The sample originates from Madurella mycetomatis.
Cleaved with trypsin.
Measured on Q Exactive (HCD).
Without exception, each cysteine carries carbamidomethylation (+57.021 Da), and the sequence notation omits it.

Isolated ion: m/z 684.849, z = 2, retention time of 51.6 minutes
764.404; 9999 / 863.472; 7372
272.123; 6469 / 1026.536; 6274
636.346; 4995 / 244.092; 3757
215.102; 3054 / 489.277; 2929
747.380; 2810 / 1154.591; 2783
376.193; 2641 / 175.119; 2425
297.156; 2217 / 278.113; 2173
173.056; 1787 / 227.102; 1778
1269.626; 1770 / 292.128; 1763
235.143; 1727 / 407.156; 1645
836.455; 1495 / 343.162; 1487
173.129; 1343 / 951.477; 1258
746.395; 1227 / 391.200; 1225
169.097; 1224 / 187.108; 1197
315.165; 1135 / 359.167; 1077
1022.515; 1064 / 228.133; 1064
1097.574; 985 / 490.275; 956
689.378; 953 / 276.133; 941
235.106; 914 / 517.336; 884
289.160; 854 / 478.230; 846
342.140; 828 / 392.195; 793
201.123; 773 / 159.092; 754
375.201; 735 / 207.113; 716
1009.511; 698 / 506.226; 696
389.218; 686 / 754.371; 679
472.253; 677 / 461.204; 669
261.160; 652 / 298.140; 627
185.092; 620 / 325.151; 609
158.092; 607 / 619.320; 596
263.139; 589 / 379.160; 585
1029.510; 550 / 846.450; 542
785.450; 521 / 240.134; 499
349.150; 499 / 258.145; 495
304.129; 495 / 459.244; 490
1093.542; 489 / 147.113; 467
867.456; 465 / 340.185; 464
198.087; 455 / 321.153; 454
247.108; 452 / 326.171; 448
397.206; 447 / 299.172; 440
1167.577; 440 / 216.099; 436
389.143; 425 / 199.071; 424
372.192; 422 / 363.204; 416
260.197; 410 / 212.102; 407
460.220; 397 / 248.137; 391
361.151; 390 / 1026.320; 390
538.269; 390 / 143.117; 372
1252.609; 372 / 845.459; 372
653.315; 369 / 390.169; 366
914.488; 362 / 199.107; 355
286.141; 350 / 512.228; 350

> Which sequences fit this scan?
VDGAYVQFLSNR - 0.99

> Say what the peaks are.
764.404  y6
863.472  y7
272.123  b3
1026.536  y8
636.346  y5
244.092  int. DGA
215.102  b2
489.277  y4
747.380  y6-NH3
1154.591  y10
376.193  y3
175.119  y1
173.056  int. DG
1269.626  y11
292.128  int. GAY
235.143  int. YV-CO
407.156  int. DGAY
343.162  b4
173.129  int. LS-CO
746.395  y6-H2O
391.200  int. YVQ
187.108  a2
315.165  a4
359.167  y3-NH3
228.133  int. VQ
1097.574  y9
276.133  int. QF
235.106  int. AY
289.160  y2
478.230  a5
201.123  int. LS
375.201  int. VQF
207.113  int. AY-CO
1009.511  y8-NH3
506.226  b5
389.218  int. QFL
472.253  y4-NH3
261.160  int. FL
325.151  b4-H2O
158.092  y1-NH3
619.320  y5-NH3
263.139  int. YV
846.450  y7-NH3
248.137  int. QF-CO
538.269  int. YVQF
1252.609  y11-NH3
845.459  y7-H2O

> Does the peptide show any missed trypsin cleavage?
No, none.

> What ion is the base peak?
m/z 764.404 corresponds to y6, i.e. the last 6 residues (QFLSNR), charge 1+.

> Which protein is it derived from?
Uncharacterized protein (MMYC01_205611, A0A175W0T9), residues 192 to 203.